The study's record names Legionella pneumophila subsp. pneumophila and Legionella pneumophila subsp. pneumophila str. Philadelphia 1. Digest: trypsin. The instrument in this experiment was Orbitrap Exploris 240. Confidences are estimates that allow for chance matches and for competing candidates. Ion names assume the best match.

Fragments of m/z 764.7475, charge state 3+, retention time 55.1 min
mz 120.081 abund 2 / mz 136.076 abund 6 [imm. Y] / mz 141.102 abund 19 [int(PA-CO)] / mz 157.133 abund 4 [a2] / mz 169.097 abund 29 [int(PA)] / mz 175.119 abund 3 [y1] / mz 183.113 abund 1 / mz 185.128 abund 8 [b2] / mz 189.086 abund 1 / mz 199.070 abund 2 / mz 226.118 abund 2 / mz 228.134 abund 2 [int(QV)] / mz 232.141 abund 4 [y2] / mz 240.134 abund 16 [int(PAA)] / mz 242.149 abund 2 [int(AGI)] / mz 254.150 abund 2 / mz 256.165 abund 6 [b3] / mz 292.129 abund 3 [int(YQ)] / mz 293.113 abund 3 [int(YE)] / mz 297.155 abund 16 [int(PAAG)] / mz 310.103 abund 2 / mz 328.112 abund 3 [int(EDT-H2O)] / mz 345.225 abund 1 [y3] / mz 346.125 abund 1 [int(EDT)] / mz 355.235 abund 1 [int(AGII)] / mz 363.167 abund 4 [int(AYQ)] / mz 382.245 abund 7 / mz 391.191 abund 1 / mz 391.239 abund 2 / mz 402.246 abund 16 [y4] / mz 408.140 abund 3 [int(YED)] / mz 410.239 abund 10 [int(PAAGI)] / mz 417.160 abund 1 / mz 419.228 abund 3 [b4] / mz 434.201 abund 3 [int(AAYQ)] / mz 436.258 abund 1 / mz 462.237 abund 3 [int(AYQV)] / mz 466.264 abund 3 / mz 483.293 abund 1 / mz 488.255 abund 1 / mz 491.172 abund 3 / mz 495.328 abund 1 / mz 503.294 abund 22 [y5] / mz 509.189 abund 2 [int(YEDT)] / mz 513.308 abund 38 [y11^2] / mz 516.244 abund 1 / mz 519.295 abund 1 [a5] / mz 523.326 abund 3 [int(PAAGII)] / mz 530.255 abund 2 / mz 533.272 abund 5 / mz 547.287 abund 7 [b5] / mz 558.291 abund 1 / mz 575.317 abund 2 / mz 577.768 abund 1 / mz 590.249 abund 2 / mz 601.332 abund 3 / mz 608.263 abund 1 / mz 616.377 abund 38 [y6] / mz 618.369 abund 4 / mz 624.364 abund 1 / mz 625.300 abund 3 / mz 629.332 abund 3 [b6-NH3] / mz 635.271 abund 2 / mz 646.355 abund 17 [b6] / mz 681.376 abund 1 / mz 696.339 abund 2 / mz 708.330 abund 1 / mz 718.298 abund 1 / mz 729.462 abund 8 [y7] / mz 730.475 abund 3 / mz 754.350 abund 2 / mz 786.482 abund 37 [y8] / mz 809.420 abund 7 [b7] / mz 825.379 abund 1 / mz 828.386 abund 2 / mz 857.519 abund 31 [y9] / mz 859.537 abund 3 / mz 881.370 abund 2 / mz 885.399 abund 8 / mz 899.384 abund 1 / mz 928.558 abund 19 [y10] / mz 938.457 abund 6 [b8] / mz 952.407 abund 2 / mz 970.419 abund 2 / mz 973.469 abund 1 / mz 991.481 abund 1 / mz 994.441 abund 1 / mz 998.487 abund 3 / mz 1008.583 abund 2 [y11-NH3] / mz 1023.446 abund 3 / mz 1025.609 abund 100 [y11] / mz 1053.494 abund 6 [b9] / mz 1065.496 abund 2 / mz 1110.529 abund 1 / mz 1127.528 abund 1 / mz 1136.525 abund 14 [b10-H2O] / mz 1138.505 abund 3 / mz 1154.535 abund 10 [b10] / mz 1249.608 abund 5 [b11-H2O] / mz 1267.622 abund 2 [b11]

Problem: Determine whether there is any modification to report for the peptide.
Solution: No reportable modification.

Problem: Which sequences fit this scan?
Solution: LAAYQVYEDTIPAAGIITGIGR
Estimated probability: 0.99

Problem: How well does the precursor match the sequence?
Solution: The error is +2.0 ppm, given a calculated m/z of 764.7460.